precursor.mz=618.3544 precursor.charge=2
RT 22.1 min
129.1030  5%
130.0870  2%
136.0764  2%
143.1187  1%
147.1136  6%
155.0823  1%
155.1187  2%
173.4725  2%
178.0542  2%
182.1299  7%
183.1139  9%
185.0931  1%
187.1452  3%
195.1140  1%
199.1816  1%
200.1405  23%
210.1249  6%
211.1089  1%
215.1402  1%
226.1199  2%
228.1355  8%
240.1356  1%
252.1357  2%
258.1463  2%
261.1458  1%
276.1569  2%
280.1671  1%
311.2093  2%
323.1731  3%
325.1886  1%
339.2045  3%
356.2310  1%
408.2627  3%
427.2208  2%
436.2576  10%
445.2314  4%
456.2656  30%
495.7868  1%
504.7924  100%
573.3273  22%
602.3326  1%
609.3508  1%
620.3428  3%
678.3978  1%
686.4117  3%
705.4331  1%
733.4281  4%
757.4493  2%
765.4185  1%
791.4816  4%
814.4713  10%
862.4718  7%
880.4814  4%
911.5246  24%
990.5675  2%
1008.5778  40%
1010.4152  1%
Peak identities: y1 +K (147.1136), y2 +E (276.1569), y5 +PSL (573.3273), y6 +I (686.4117), y7 +A (757.4493), y8 +G (814.4713), y9 +P (911.5246), y9++ (456.2656), y10 +P (1008.5778), y10++ (504.7924), b2 +QV (228.1355), b3 +P (325.1886), y1-H2O (129.1030), y1-NH3 (130.0870), y2-H2O (258.1463), y10-H2O (990.5675), y10-H2O++ (495.7868), b2-H2O (210.1249), b2-NH3 (211.1089), a2 (200.1405), p-H2O++ (609.3508), internal PG (155.0823), internal PS (185.0931), internal PP (195.1140), internal PGA (226.1199), internal PPG (252.1357), internal PPGA (323.1731), internal PGAI (339.2045), internal PSLE (427.2208), internal PPGAI (436.2576)
Ranking: {"QVPPGAIPSLEK": "very strong"}
Molecular formula: C56H94N14O17
Monoisotopic mass: 1234.6921 Da
Backbone bonds with an ion: 8 of 11
Observed mass: 1234.694 Da
Order taken from the database: Q1-V2, P8-L10

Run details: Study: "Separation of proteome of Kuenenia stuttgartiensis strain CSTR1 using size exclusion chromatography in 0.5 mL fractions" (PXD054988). Sample species: Candidatus Kuenenia stuttgartensis. Conditions of this sample: run type: fraction series; strain: CSTR1; material: cell extract; extract: size exclusion fraction F3 (0.5 mL); fraction: F3. Enzyme: trypsin. Tandem mass spectra were obtained on Orbitrap Fusion by means of HCD fragmentation.